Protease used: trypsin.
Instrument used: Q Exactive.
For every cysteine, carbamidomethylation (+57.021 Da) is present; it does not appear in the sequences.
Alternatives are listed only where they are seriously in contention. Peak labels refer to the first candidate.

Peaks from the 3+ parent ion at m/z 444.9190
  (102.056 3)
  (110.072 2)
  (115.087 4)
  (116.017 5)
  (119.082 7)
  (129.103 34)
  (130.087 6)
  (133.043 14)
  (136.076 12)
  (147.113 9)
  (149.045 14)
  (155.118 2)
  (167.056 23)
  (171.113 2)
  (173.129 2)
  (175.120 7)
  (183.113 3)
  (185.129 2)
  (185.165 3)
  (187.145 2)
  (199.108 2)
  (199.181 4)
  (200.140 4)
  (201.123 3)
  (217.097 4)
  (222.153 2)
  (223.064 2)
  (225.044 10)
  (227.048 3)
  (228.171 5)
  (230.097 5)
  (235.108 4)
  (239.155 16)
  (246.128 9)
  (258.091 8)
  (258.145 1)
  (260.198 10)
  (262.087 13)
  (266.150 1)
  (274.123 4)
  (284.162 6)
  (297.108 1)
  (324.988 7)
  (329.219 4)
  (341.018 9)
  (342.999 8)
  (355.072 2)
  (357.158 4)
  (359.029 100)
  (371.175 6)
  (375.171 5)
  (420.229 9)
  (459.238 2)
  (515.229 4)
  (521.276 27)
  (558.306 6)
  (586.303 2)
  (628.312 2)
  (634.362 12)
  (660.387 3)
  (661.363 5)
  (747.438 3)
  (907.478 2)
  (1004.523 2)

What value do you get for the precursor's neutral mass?
1331.735 Da, calculated as (m/z − 1.00728) × 3.

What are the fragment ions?
  147.113 y1 +K
  260.198 y2 +I
  420.229 y3 +C
  521.276 y4 +T
  634.362 y5 +I
  747.438 y6 +L
  907.478 y7 +C
  1004.523 y8 +P
  228.171 b2 +VK
  329.219 b3 +T
  586.303 b5 +PC
  129.103 y1-H2O
  130.087 y1-NH3
  558.306 a5
  133.043 immonium C(cam)

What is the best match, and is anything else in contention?
VKTPCLITCIK (99%)